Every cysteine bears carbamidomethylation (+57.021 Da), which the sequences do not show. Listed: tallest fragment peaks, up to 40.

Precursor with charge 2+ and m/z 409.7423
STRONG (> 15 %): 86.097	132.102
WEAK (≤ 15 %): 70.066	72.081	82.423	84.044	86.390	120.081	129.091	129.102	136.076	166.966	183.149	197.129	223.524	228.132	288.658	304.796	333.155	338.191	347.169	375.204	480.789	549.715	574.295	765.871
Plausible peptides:
1) QAFLNLI (confidence 0.75)
Peak assignments: immonium Q-NH3 at 84.044 | immonium L/I at 86.097 | immonium F at 120.081 | y1 at 132.102 | LN internal at 228.132 | b3 at 347.169 | FLN internal at 375.204 | b5 at 574.295

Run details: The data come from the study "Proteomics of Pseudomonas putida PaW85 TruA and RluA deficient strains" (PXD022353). Sampled organism(s): Pseudomonas putida KT2440. Sample details: strain: PaW85 (KT2440 isogenic); material: whole cells; genotype: wild type; medium: M9 glucose + casamino acids; time: mid-log phase. Protease used: trypsin. Instrument for these spectra: LTQ Orbitrap XL.